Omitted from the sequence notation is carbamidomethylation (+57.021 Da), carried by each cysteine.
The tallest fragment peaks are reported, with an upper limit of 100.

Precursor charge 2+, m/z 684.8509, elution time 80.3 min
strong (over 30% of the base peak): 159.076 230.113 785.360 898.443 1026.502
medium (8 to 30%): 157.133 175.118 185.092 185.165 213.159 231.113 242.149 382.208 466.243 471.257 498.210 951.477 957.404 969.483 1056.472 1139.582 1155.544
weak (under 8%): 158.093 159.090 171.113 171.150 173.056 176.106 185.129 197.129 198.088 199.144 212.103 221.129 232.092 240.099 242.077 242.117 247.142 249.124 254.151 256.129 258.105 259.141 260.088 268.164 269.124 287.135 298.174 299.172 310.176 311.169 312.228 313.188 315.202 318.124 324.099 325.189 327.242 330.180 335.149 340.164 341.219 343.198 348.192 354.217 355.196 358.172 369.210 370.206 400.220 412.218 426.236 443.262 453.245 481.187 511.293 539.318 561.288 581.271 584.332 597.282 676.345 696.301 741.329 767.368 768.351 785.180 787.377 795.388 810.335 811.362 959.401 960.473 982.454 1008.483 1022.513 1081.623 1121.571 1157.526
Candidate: TGALGAITSVYCR - very strong
Precursor mass error: +0.4 ppm
Neutral mass: 1367.687 Da
Residues whose order the peaks leave open: T1-G2, T8-S9
Fragment assignments:
| m/z | ion |
|---|---|
| 175.118 | y1 |
| 335.149 | y2 |
| 498.210 | y3 |
| 597.282 | y4 |
| 785.360 | y6 |
| 898.443 | y7 |
| 969.483 | y8 |
| 1026.502 | y9 |
| 1139.582 | y10 |
| 159.076 | b2 |
| 230.113 | b3 |
| 343.198 | b4 |
| 400.220 | b5 |
| 471.257 | b6 |
| 584.332 | b7 |
| 158.093 | y1-17 |
| 318.124 | y2-17 |
| 481.187 | y3-17 |
| 951.477 | y8-18 |
| 1008.483 | y9-18 |
| 1121.571 | y10-18 |
| 561.288 | y10-18^2+ |
| 212.103 | b3-18 |
| 325.189 | b4-18 |
| 382.208 | b5-18 |
| 453.245 | b6-18 |
| 315.202 | a4 |
| 443.262 | a6 |
| 676.345 | parent-17^2+ |
| 157.133 | AL-28 internal |
| 171.113 | LG internal |
| 185.129 | AL internal |
| 242.149 | GAL internal |
| 299.172 | GALG internal |
| 313.188 | ALGA internal |
| 324.099 | YC internal |

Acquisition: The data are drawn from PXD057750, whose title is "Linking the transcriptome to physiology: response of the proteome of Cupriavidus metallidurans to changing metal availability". Taxonomy: Cupriavidus metallidurans CH34. The sample was digested using trypsin. Measured on Orbitrap Exploris 480 (HCD).